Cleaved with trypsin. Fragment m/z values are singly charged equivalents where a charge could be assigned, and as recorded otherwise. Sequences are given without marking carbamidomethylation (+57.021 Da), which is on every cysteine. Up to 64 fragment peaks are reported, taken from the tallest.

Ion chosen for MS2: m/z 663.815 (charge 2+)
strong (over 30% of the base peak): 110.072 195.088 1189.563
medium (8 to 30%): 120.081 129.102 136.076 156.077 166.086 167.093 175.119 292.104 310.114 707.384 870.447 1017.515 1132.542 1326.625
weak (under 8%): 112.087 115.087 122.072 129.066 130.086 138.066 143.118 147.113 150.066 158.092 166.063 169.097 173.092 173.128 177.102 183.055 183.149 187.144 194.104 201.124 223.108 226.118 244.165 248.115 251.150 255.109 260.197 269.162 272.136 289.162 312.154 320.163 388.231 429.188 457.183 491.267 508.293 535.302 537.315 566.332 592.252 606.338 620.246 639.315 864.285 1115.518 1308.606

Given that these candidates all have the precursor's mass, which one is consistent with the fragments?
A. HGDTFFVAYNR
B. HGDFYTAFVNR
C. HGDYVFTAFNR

B
Per candidate, the matched b and y ions number 7 for A, 14 for B and 7 for C.

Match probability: 99%
Peak assignments: H immonium = 110.072; R-NH3 immonium = 112.087; F immonium = 120.081; Y immonium = 136.076; y1-NH3 = 158.092; a2 = 167.093; TA internal = 173.092; y1 = 175.119; b2 = 195.088; y2-NH3 = 272.136; y2 = 289.162; b3-H2O = 292.104; b3 = 310.114; TAF internal = 320.163; y3 = 388.231; a4 = 429.188; b4 = 457.183; y4 = 535.302; a5 = 592.252; y5 = 606.338; b5 = 620.246; y6 = 707.384; y7 = 870.447; y8 = 1017.515; y9-NH3 = 1115.518; y9 = 1132.542; y10 = 1189.563; precursor = 1326.625